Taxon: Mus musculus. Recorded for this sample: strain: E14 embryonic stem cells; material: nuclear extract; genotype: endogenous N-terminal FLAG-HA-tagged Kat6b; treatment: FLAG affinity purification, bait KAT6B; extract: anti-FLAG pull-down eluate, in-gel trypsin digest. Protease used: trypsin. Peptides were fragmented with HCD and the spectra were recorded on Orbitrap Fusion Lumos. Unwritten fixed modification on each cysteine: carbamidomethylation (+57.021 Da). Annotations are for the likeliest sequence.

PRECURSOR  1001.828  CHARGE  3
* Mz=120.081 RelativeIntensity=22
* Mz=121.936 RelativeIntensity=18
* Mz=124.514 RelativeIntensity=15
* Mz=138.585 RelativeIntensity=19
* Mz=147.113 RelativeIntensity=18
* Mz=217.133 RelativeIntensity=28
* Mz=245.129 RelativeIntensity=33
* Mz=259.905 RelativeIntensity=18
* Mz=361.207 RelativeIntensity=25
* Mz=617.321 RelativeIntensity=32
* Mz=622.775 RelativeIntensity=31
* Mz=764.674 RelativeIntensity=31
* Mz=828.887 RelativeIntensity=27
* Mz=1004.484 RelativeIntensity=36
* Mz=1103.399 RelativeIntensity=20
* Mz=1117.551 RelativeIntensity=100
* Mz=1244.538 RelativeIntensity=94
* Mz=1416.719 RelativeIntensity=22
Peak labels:
- 147.11: y(1)
- 361.21: y(3)
- 617.32: y(6)
- 1004.48: y(9)
- 1117.55: y(10)
- 1244.54: b(11)
- 622.78: b(11) 2+
- 828.89: b(15)-H2O 2+
- 217.13: internal-PF-CO
- 245.13: internal-PF
- 120.08: imm(F)
Likeliest peptide: SSSEHVLEM[Oxidation]LDPFVSVLINCLGAQDVK
Estimated probability: 60%
Could also be: another sequence or form 40%